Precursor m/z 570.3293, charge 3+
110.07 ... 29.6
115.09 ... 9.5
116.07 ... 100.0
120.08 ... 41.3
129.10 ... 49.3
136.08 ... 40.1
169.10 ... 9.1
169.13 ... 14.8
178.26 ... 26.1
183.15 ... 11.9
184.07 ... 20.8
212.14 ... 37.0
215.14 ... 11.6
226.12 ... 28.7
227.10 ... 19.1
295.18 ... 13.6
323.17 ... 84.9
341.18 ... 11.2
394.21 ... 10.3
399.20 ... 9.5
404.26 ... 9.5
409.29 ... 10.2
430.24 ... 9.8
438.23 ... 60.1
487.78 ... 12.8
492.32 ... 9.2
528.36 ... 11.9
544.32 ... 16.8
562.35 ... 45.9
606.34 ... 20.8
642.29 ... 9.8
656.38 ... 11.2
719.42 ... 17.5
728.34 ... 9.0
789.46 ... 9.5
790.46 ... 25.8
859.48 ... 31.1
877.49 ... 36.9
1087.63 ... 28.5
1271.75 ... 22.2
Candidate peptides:
1. NGIIHALASPLLAPPQP	confident, 99%
Mods: none
Elemental formula: C79H129N21O21
Monoisotopic mass: 1707.9672 Da
Error: -0.7 ppm
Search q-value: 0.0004
Precursor neutral mass: 1707.966 Da
Order not shown by the fragments: N1-A6, L12-A13, P15-Q16
Assigned peaks:
immonium H 110.07
y1 116.07
AP internal 169.10
y2-H2O 226.12
y2-NH3 227.10
y3-H2O 323.17
y3 341.18
APPQ internal 394.21
b9-H2O^2 430.24
y4 438.23
b10^2 487.78
PLLAP internal 492.32
b11^2 544.32
b6 606.34
b7 719.42
y16-NH3^2 789.46
b8 790.46
b9-H2O 859.48
b9 877.49
b11 1087.63
b13 1271.75

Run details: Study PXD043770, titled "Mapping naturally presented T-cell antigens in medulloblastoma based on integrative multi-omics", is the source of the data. The material is from Homo sapiens. The sample: material: brain tumor tissue; clinical group: medulloblastoma; extract: HLA class II immunoprecipitation (Tü39 and L243). The peptides were not produced by a protease digestion step. Instrument used: Orbitrap Fusion Lumos. Fragmentation used: HCD.